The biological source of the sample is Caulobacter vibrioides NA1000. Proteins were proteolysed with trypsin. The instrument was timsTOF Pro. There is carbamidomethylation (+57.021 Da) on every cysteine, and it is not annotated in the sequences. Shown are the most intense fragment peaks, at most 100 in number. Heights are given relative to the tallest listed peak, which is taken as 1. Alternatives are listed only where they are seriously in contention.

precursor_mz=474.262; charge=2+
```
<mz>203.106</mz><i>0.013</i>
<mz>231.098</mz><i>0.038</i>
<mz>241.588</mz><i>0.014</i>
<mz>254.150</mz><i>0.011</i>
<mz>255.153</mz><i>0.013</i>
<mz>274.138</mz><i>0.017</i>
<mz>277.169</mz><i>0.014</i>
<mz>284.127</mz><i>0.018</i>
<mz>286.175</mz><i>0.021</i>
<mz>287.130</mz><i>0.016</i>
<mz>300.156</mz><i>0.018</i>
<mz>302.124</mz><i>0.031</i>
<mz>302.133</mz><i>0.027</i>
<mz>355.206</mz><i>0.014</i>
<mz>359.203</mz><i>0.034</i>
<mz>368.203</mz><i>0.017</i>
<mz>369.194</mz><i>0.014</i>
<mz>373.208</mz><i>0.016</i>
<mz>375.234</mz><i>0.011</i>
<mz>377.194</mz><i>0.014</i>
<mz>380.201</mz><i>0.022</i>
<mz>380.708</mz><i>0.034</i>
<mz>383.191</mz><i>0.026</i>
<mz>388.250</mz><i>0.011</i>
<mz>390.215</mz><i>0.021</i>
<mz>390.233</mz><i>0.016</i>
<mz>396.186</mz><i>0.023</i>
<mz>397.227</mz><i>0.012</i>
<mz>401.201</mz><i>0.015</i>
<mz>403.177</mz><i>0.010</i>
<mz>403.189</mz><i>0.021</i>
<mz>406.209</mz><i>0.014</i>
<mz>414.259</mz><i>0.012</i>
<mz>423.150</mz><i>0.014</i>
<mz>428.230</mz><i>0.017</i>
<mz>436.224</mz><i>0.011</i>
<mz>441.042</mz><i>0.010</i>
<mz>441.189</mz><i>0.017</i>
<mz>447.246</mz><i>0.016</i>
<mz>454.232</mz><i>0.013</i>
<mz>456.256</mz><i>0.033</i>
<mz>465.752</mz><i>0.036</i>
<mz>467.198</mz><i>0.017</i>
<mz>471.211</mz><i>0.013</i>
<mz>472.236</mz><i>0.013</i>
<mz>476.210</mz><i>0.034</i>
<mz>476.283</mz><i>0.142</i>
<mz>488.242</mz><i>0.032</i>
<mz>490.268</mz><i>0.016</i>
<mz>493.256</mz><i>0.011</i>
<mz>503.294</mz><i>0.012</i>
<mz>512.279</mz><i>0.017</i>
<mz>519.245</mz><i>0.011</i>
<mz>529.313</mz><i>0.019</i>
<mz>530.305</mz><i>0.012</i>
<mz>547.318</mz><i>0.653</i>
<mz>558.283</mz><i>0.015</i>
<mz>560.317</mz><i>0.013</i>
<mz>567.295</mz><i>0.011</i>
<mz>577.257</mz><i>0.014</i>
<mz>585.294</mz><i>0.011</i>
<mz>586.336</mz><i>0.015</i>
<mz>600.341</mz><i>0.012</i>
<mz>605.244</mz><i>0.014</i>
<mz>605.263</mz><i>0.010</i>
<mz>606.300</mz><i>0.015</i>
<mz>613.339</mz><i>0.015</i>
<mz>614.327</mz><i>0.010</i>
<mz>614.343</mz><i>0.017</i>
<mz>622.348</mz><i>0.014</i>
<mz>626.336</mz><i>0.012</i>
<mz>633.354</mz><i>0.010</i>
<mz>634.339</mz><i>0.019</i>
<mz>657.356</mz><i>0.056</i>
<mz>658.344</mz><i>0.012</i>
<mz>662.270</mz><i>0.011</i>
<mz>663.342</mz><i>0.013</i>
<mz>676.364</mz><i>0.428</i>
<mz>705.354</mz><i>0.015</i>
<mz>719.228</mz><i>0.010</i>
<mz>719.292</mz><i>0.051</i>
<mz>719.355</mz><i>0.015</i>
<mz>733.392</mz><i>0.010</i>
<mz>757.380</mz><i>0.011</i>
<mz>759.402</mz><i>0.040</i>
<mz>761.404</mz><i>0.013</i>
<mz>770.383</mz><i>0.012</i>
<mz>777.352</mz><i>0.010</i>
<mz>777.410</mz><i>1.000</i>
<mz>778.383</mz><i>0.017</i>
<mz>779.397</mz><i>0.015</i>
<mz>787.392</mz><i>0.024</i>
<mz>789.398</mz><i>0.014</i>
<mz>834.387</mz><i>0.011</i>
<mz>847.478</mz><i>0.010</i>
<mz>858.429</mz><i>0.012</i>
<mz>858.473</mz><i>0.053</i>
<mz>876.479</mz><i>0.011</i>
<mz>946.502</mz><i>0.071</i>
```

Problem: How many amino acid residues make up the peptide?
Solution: Residues: 9.

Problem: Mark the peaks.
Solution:
| m/z | ion |
|---|---|
| 231.098 | int TE |
| 254.150 | b3-H2O |
| 286.175 | int ATL |
| 302.133 | int TEA |
| 373.208 | a4 |
| 375.234 | y3 |
| 380.201 | y7-H2O^2 |
| 383.191 | b4-H2O |
| 401.201 | b4 |
| 454.232 | b5-H2O |
| 465.752 | p-NH3^2 |
| 472.236 | b5 |
| 476.283 | y4 |
| 529.313 | y5-H2O |
| 547.318 | y5 |
| 658.344 | y6-H2O |
| 676.364 | y6 |
| 759.402 | y7-H2O |
| 777.410 | y7 |
| 858.473 | y8-H2O |
| 876.479 | y8 |

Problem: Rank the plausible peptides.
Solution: AVTEATLSR
Probability correct: 0.99

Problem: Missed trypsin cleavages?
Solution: No site was missed.

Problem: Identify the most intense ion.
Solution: The peak at m/z 777.410 is y7: the last 7 residues (TEATLSR), charge 1+.

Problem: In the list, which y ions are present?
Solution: y3, y4, y5, y6, y7 and y8.